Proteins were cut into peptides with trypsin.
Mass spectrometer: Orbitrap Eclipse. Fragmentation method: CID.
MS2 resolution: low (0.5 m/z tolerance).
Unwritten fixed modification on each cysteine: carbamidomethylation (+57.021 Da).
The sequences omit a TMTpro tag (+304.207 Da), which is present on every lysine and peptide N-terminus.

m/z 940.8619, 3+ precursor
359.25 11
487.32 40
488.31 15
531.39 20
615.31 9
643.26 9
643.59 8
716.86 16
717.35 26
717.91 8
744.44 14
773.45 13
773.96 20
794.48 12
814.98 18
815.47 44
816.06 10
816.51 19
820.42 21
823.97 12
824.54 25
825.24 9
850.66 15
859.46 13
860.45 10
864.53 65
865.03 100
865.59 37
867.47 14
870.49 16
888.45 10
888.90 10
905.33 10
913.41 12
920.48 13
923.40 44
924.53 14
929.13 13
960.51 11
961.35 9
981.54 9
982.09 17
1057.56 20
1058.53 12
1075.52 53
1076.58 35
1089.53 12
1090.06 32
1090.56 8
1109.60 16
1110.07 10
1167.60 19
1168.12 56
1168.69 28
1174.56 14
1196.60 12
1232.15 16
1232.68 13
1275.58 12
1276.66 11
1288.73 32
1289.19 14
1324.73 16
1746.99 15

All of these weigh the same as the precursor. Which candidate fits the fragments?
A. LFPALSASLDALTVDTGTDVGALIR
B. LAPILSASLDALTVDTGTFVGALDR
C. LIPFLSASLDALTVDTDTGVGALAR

C
Matched b and y ion counts: 1 for A, 3 for B and 12 for C.

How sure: 99%
Fragment assignments: y3 at 359.25; y5 at 487.32; y7 at 643.26; y8 at 744.44; y9 at 859.46; y10 at 960.51; y11 at 1075.52; y12 at 1174.56; y13 at 1275.58; y19 2+ at 923.40; b2 at 531.39; b12 2+ at 773.96; b13 2+ at 823.97; b16 2+ at 981.54; b18 2+ at 1090.06; b20 2+ at 1168.12; b21 2+ at 1196.60; b22 2+ at 1232.15; y11-H2O at 1057.56; b5-H2O at 870.49; b13-H2O 2+ at 814.98; b14-H2O 2+ at 864.53; b5 or y18 2+ at 888.45; y5 isotope at 488.31; y11-H2O isotope at 1058.53; y11 isotope at 1076.58; y13 isotope at 1276.66